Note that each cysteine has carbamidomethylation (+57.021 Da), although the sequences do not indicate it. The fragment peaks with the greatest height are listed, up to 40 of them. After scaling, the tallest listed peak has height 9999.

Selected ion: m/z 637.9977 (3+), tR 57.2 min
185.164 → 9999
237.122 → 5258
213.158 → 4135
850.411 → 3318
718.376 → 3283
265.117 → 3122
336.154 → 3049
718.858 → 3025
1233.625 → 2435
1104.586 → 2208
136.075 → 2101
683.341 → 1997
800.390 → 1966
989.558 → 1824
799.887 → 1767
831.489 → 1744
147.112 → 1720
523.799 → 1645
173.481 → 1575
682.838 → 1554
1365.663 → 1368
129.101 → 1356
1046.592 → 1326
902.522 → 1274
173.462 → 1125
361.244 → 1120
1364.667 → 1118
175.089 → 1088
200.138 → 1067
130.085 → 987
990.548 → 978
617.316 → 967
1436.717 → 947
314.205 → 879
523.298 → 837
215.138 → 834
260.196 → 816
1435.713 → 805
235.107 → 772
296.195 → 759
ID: VLTYAMEDSAINKDTLK
Estimated confidence: very strong, 99%
Chemical formula: C83H138N20O29S
Monoisotopic mass: 1910.9659 Da
Precursor error: +2.8 ppm
Intensity explained: 83%
From protein: Protein disulfide-isomerase (H4Q32_005533, A0ABQ8N100)
Location: 367-383
Organism: Labeo rohita
Observed mass: 1910.971 Da
Assigned peaks: 129.101: y1-H2O+, 130.085: y1-NH3+, 136.075: Y immonium, 147.112: y1+, 185.164: a2+, 213.158: b2+, 215.138: internal LT, 235.107: internal YA, 237.122: internal TY-CO, 260.196: y2+, 265.117: internal TY, 296.195: b3-H2O+, 314.205: b3+, 336.154: internal TYA, 361.244: y3+, 617.316: y11++, 682.838: y12++, 683.341: y12++ isotope, 718.858: b13++, 799.887: y14++, 800.390: y14++ isotope, 831.489: y7+, 850.411: y15++, 902.522: y8+, 989.558: y9+, 1104.586: y10+, 1233.625: y11+, 1364.667: y12+, 1365.663: y12+ isotope, 1435.713: y13+, 1436.717: y13+ isotope

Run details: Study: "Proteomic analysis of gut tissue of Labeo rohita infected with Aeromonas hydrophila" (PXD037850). The sample comes from Labeo rohita. The sample: material: intestine tissue; treatment: vehicle (PBS injection); time: 48 hours post infection. Digestion protease: trypsin. The measurements used Orbitrap Fusion as the mass spectrometer and HCD for fragmentation.